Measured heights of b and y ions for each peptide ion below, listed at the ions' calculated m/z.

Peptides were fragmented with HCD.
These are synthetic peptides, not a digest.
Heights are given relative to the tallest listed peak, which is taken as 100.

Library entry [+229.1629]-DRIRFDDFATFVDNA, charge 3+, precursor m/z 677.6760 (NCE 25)
[
* 204.098 -> 26 "y2"
* 319.125 -> 19 "y3"
* 418.193 -> 3 "y4"
* 516.793 -> 26 "b6²⁺"
* 574.307 -> 42 "b7²⁺"
* 683.359 -> 13 "b9²⁺"
* 733.883 -> 26 "b10²⁺"
* 807.417 -> 68 "b11²⁺"
* 856.952 -> 68 "b12²⁺"
* 914.465 -> 100 "b13²⁺"
* 971.486 -> 10 "b14²⁺"
]

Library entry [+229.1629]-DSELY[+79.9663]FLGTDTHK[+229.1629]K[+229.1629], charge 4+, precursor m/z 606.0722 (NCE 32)
[
* 324.552 -> 3 "y4³⁺"
* 367.270 -> 4 "y2²⁺"
* 376.276 -> 13 "y1"
* 396.576 -> 4 "y6³⁺"
* 415.584 -> 14 "y7³⁺"
* 435.800 -> 8 "y3²⁺"
* 453.278 -> 6 "y8³⁺"
* 486.324 -> 16 "y4²⁺"
* 502.301 -> 6 "y9³⁺"
* 543.837 -> 14 "y5²⁺"
* 561.272 -> 11 "b3"
* 583.311 -> 2 "y10³⁺"
* 594.361 -> 16 "y6²⁺"
* 621.006 -> 2 "y11³⁺"
* 622.872 -> 100 "y7²⁺"
* 674.356 -> 29 "b4"
* 679.414 -> 25 "y8²⁺"
* 752.948 -> 13 "y9²⁺"
* 874.463 -> 3 "y10²⁺"
* 917.385 -> 28 "b5"
* 1064.454 -> 23 "b6"
* 1177.538 -> 3 "b7"
]

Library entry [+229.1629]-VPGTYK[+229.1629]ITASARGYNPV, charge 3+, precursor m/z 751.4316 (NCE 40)
[
* 215.139 -> 50 "y2"
* 329.239 -> 100 "b1"
* 483.313 -> 3 "b3"
* 552.845 -> 12 "b6²⁺"
* 584.361 -> 4 "b4"
* 609.387 -> 4 "b7²⁺"
* 659.910 -> 4 "b8²⁺"
* 695.429 -> 8 "b9²⁺"
* 738.945 -> 6 "b10²⁺"
* 753.435 -> 5 "y12²⁺"
* 774.464 -> 4 "b11²⁺"
* 834.967 -> 7 "y13²⁺"
* 863.437 -> 7 "y8"
* 885.491 -> 4 "y14²⁺"
* 914.002 -> 6 "y15²⁺"
* 934.474 -> 10 "y9"
* 962.528 -> 58 "y16²⁺"
* 1035.522 -> 20 "y10"
* 1148.606 -> 17 "y11"
]

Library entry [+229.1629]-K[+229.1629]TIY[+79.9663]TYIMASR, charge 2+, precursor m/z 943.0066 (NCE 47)
[
* 175.119 -> 100 "y1"
* 262.151 -> 29 "y2"
* 333.188 -> 28 "y3"
* 464.229 -> 37 "y4"
* 573.322 -> 26 "b5²⁺"
* 577.313 -> 13 "y5"
* 587.428 -> 48 "b1"
* 654.854 -> 6 "b6²⁺"
* 688.476 -> 25 "b2"
* 740.376 -> 12 "y6"
* 801.560 -> 13 "b3"
* 841.424 -> 6 "y7"
* 1044.589 -> 6 "b4"
]

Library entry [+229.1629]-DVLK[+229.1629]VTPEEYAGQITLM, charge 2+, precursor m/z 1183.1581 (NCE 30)
[
* 263.142 -> 3 "y2"
* 345.197 -> 5 "b1"
* 364.190 -> 2 "y3"
* 444.266 -> 2 "b2"
* 477.274 -> 2 "y4"
* 557.350 -> 3 "b3"
* 670.913 -> 5 "b8²⁺"
* 733.391 -> 1 "y7"
* 735.434 -> 12 "b9²⁺"
* 816.966 -> 14 "b10²⁺"
* 852.485 -> 27 "b11²⁺"
* 880.995 -> 16 "b12²⁺"
* 914.608 -> 6 "b4"
* 945.025 -> 100 "b13²⁺"
* 1001.567 -> 69 "b14²⁺"
* 1013.676 -> 10 "b5"
* 1052.091 -> 48 "b15²⁺"
* 1108.633 -> 14 "b16²⁺"
* 1114.724 -> 16 "b6"
* 1251.593 -> 3 "y11"
* 1340.819 -> 2 "b8"
* 1469.862 -> 3 "b9"
* 1632.925 -> 2 "b10"
* 1703.962 -> 3 "b11"
* 1760.984 -> 1 "b12"
* 1889.042 -> 1 "b13"
]